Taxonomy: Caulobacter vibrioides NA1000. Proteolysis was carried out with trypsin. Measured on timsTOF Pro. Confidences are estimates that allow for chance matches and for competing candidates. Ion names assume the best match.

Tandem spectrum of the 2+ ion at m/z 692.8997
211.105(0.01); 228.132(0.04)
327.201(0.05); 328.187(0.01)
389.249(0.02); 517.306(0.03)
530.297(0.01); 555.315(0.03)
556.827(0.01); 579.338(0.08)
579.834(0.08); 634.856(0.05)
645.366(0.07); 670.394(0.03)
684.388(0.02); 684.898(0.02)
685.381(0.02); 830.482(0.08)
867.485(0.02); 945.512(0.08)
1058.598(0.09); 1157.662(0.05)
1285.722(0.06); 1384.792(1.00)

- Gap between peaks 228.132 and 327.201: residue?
  The spacing comes out at 99.069. That corresponds to valine (V), residue mass 99.068.

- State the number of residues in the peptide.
  12 residues long.

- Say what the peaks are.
  211.105 b2-17, 228.132 b2, 327.201 b3, 328.187 int VLD, 389.249 y3, 517.306 y5, 555.315 b5, 579.338 y10^2+, 579.834 y10^2+ M+1, 634.856 y11-17^2+, 645.366 y6, 684.388 precursor-17^2+, 830.482 y7, 945.512 y8, 1058.598 y9, 1157.662 y10, 1285.722 y11, 1384.792 precursor

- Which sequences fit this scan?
  VQVLDK[Carbamidomethyl]QGATIR
Confidence: 0.90
Runners-up: none close

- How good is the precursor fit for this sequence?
  Theoretical m/z = 692.8990, thus error = +1.0 ppm.

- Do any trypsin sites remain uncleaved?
  No missed cleavages.

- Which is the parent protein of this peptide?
  TonB-dependent outer membrane receptor ChvT (chvT, A0A0H3CCA6), residues 561 to 572.